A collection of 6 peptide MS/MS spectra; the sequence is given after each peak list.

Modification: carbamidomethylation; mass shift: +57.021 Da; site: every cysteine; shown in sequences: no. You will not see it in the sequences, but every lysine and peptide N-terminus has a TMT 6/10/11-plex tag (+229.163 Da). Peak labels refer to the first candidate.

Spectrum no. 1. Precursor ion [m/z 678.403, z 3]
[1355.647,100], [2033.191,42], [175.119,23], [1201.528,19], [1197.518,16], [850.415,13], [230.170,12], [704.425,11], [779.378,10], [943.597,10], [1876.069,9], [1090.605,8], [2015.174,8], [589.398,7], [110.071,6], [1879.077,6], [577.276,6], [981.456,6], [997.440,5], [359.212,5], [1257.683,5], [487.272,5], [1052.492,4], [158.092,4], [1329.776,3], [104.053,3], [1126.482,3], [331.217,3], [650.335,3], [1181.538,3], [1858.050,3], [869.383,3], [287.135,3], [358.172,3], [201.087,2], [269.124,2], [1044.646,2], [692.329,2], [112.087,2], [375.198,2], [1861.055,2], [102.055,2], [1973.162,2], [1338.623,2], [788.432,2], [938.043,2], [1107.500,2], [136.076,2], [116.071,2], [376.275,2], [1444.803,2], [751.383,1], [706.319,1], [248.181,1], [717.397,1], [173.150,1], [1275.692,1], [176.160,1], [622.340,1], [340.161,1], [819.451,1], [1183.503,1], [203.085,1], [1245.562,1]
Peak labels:
| m/z | ion |
|---|---|
| 112.09 | R-NH3 immonium |
| 158.09 | y1-NH3 |
| 175.12 | y1 |
| 230.17 | whole tag |
| 589.40 | y3 |
| 704.43 | y4 |
| 819.45 | y5 |
| 943.60 | b4 |
| 1044.65 | b5 |
| 1090.61 | y8 |
| 1329.78 | b8 |
| 1444.80 | b9 |
| 2033.19 | prec |
Best candidate: KQLDTLGN[Deamidated]DKGR
ID confidence: 99%
Modified residues: deamidation on N8
Chemical formula: C79[13C]12H156N21[15N]3O27
Monoisotopic mass: 2032.1885 Da
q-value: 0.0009
Protein's organism: Homo sapiens

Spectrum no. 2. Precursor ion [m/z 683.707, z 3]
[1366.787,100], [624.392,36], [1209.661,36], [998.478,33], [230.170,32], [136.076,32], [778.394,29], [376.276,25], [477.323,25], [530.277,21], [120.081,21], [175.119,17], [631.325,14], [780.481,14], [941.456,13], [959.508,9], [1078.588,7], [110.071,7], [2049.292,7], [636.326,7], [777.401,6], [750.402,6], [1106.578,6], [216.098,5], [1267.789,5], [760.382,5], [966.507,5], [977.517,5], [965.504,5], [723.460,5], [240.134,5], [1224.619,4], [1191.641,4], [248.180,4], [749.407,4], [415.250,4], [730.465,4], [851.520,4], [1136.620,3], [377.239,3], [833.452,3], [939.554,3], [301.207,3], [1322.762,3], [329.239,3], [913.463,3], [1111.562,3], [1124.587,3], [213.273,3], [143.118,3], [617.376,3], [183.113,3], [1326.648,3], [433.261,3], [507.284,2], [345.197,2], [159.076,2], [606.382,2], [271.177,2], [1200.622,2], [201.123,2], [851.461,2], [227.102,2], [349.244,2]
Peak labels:
| m/z | ion |
|---|---|
| 120.08 | F immonium |
| 136.08 | Y immonium |
| 159.08 | internal SA |
| 183.11 | internal LS-H2O |
| 201.12 | internal LS |
| 216.10 | internal SAG |
| 230.17 | whole tag |
| 301.21 | b1 |
| 376.28 | y1 |
| 415.25 | b2 |
| 477.32 | y2 |
| 507.28 | y12^3+ |
| 530.28 | b3 |
| 606.38 | y3-H2O |
| 624.39 | y3 |
| 631.33 | b4 |
| 723.46 | y4 |
| 750.40 | a5 |
| 760.38 | b5-H2O |
| 778.39 | b5 |
| 780.48 | y5 |
| 851.52 | y6 |
| 913.46 | a6 |
| 941.46 | b6 |
| 998.48 | b7 |
| 1111.56 | b8 |
| 1326.65 | b11 |
Best candidate: ANN[Deamidated]TFYGLSAGVFTK
ID confidence: 95%
Modified residues: deamidation on N3
Chemical formula: C89[13C]8H147N19[15N]2O27
Monoisotopic mass: 2048.0984 Da
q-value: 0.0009
Protein's organism: Homo sapiens

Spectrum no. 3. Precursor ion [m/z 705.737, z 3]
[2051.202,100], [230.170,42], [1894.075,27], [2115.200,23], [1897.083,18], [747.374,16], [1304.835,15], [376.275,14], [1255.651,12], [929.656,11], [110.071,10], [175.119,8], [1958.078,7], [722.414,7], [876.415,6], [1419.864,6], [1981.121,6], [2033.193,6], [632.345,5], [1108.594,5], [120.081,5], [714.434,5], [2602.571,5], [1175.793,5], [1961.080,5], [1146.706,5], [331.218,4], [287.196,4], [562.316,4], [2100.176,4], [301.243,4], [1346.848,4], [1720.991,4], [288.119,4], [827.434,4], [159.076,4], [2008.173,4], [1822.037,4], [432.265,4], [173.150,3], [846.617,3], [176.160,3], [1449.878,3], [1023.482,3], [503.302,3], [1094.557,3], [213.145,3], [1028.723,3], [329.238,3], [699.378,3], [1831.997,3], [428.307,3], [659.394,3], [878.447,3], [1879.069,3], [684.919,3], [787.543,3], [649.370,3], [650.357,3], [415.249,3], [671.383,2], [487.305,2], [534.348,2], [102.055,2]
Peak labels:
| m/z | ion |
|---|---|
| 102.06 | E immonium |
| 120.08 | F immonium |
| 230.17 | whole tag |
| 331.22 | b1 |
| 376.28 | y1 |
| 432.27 | b2 |
| 503.30 | b3 |
| 632.35 | b4 |
| 684.92 | y7^2+ |
| 747.37 | b5 |
| 846.62 | y3 |
| 876.42 | b6 |
| 929.66 | y4-CH4SO |
| 1023.48 | b7 |
| 1028.72 | y5-CH4SO |
| 1175.79 | y6-CH4SO |
| 1304.84 | y7-CH4SO |
| 1419.86 | y8-CH4SO |
| 1720.99 | y11-CH4SO |
| 2115.20 | prec |
Best candidate: TTAEN[Deamidated]EFVM[Oxidation]LKK
ID confidence: 90%
Modified residues: deamidation on N5 and oxidation on M9
Chemical formula: C86[13C]12H162N17[15N]3O28S
Monoisotopic mass: 2114.1902 Da
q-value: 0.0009
Protein's organism: Homo sapiens

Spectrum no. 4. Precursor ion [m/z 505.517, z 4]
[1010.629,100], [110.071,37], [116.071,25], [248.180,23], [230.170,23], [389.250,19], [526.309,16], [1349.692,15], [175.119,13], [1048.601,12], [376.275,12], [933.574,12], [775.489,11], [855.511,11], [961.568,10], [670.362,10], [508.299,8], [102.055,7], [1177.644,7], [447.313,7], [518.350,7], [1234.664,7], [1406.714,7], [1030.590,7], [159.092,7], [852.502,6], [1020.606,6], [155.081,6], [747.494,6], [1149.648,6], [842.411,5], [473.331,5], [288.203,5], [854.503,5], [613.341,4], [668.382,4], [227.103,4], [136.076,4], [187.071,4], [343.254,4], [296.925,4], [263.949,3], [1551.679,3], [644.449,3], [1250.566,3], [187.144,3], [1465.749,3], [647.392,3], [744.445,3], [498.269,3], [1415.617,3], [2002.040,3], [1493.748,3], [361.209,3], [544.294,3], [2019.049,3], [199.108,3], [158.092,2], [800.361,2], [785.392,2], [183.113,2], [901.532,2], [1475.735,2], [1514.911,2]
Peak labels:
| m/z | ion |
|---|---|
| 102.06 | E immonium |
| 110.07 | H immonium |
| 158.09 | y1-NH3 |
| 159.09 | W immonium |
| 175.12 | y1 |
| 187.07 | internal EG |
| 230.17 | whole tag |
| 288.20 | y2 |
| 389.25 | y3 |
| 508.30 | y4-H2O |
| 526.31 | y4 |
| 613.34 | y5 |
| 644.45 | b2 |
| 670.36 | y6 |
| 747.49 | a3 |
| 775.49 | b3 |
| 785.39 | y7 |
| 842.41 | y8 |
| 933.57 | a4 |
| 961.57 | b4 |
| 1020.61 | a5 |
| 1030.59 | b5-H2O |
| 1048.60 | b5 |
| 1149.65 | a6 |
| 1177.64 | b6 |
| 1234.66 | b7 |
| 1349.69 | b8 |
| 1406.71 | b9 |
| 1465.75 | a10 |
| 1475.74 | b10-H2O |
| 1493.75 | b10 |
| 2019.05 | prec |
Best candidate: KGMWSEGN[Deamidated]GSHTIR
ID confidence: 99%
Modified residues: deamidation on N8
Chemical formula: C81[13C]8H141N23[15N]2O26S
Monoisotopic mass: 2018.0409 Da
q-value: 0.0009
Protein's organism: Homo sapiens

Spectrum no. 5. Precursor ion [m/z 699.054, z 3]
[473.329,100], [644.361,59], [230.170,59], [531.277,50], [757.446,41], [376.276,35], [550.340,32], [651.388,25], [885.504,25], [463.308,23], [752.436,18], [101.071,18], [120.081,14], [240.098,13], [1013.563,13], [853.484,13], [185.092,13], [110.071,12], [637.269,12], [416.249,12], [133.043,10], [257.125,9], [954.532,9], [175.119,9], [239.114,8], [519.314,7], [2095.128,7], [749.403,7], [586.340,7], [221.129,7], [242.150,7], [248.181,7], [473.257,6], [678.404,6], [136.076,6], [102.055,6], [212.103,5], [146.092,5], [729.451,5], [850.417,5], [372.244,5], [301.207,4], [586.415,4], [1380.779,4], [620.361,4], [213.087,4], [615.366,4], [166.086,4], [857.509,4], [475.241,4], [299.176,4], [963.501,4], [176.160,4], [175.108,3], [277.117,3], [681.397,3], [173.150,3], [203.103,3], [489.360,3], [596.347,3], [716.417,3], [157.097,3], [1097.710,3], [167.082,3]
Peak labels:
| m/z | ion |
|---|---|
| 101.07 | Q immonium |
| 175.11 | internal TT-CO |
| 185.09 | internal TT-H2O |
| 203.10 | internal TT |
| 230.17 | whole tag |
| 242.15 | internal LQ |
| 257.13 | internal QQ |
| 376.28 | y1 |
| 416.25 | b1 |
| 463.31 | y2 |
| 531.28 | b2 |
| 550.34 | y3 |
| 644.36 | b3 |
| 651.39 | y4 |
| 729.45 | a4 |
| 752.44 | y5 |
| 757.45 | b4 |
| 853.48 | y6 |
| 857.51 | a5 |
| 885.50 | b5 |
| 954.53 | y7 |
| 1013.56 | b6 |
Best candidate: WN[Deamidated]LLQQQTTTTSSK
ID confidence: 99%
Modified residues: deamidation on N2
Chemical formula: C86[13C]8H153N21[15N]2O30
Monoisotopic mass: 2094.1363 Da
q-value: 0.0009
Protein's organism: Homo sapiens

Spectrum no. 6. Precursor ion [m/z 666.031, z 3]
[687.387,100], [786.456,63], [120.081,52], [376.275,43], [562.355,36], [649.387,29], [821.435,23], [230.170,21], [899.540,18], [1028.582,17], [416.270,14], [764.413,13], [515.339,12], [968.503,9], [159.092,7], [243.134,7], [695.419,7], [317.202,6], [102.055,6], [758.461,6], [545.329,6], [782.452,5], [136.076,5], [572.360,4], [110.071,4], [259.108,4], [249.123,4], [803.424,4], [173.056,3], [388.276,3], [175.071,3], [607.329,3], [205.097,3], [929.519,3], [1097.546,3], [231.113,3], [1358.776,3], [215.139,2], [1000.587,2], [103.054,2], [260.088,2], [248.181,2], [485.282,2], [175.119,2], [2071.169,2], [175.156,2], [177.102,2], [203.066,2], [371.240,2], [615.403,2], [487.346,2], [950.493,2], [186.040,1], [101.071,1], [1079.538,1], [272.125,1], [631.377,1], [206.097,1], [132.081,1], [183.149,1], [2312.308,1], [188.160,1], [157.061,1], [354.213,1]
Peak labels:
| m/z | ion |
|---|---|
| 102.06 | E immonium |
| 120.08 | F immonium |
| 159.09 | W immonium |
| 173.06 | internal GD |
| 175.07 | internal N[Deamidated]S-CO |
| 177.10 | internal FG-CO |
| 203.07 | internal N[Deamidated]S |
| 205.10 | internal FG |
| 215.14 | internal LE-CO |
| 230.17 | whole tag |
| 243.13 | internal LE |
| 260.09 | internal GN[Deamidated]S |
| 272.13 | internal VGD |
| 317.20 | b1 |
| 376.28 | y1 |
| 388.28 | a2 |
| 416.27 | b2 |
| 487.35 | a3 |
| 515.34 | b3 |
| 545.33 | y2-NH3 |
| 562.36 | y2 |
| 572.36 | b4 |
| 631.38 | y3-H2O |
| 649.39 | y3 |
| 687.39 | b5 |
| 758.46 | a6 |
| 764.41 | y4 |
| 786.46 | b6 |
| 803.42 | y5-H2O |
| 821.44 | y5 |
| 899.54 | b7 |
| 950.49 | y6-H2O |
| 968.50 | y6 |
| 1000.59 | a8 |
| 1028.58 | b8 |
| 1079.54 | y7-H2O |
| 1097.55 | y7 |
Best candidate: SVVGDVLEFGN[Deamidated]SWK
ID confidence: 99%
Modified residues: deamidation on N11
Chemical formula: C86[13C]8H144N18[15N]2O27
Monoisotopic mass: 1995.0719 Da
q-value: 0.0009
Protein's organism: Homo sapiens

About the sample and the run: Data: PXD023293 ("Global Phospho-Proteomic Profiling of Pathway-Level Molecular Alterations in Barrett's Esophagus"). Taxonomy: Homo sapiens. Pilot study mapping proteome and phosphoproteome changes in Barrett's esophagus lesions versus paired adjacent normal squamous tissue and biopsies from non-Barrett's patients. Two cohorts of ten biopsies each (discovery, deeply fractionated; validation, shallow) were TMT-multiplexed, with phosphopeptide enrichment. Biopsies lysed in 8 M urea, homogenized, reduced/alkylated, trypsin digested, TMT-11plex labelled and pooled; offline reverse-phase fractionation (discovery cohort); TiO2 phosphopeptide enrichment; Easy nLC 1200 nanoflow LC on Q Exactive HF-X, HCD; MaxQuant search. Digestion of the proteins employed trypsin. Run on Q Exactive HF-X. The peak lists were processed by MaxQuant, which moves fragments of known charge to their 1+ m/z.